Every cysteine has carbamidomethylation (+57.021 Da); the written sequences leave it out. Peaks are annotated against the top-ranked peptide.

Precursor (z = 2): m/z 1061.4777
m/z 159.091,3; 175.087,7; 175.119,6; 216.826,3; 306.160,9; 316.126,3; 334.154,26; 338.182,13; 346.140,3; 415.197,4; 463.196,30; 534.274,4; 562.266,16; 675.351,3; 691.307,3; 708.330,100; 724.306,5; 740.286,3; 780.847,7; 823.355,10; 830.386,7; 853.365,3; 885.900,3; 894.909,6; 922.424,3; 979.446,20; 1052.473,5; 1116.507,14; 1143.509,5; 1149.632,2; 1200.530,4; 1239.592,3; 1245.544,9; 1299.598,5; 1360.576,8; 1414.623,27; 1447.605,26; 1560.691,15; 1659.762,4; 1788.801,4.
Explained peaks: y1 at 175.119, y2 at 338.182, y6 at 708.330, y7 at 823.355, y8 at 922.424, y9 at 979.446, y10 at 1116.507, y11 at 1245.544, y12 at 1360.576, y13 at 1447.605, y13^2+ at 724.306, y14 at 1560.691, y14^2+ at 780.847, y15 at 1659.762, y15^2+ at 830.386, y16 at 1788.801, y16^2+ at 894.909, b2 at 334.154, b3 at 463.196, b4 at 562.266, b5 at 675.351, b9 at 1143.509, b10 at 1200.530, b11 at 1299.598, b12 at 1414.623, y6-NH3 at 691.307, y16-H2O^2+ at 885.900, a2 at 306.160, a4 at 534.274, prec-H2O^2+ at 1052.473, internal WE at 316.126, internal WEV at 415.197, imm(W) at 159.091
First choice: FWEVISDEHGVDPSGEYR [0.99]
Elemental formula: C95H132N24O32
Calculated monoisotopic mass: 2120.9439 Da
Mass error: -1.5 ppm
Protein: Tubulin beta chain (QR46_4886, A0A132NM57)
Location: 20-37
Organism: Giardia duodenalis
Neutral mass: 2120.941 Da
Residues whose order the peaks leave open: F1-W2, P13-E16

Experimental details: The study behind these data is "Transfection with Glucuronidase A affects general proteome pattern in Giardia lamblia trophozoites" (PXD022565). Derived from Giardia duodenalis assemblage B. The study tests how stable transfection with a plasmid expressing a foreign gene (E. coli glucuronidase A, GusA, with a puromycin resistance marker) changes the whole proteome of Giardia lamblia WBC6 trophozoites. Untransfected and GusA-transfected trophozoites were compared by label-free shotgun proteomics with three biological replicates each and three repeat injections. Trophozoite pellets lysed in 8 M urea, reduced, alkylated, acetone precipitated, trypsin digested; 500 ng injected in triplicate on EASY-nLC 1000 C18 60 min gradient, Q Exactive HF, top-15 data-dependent acquisition. Proteins were subjected to digestion with trypsin. How were the spectra acquired? On Q Exactive HF, using HCD.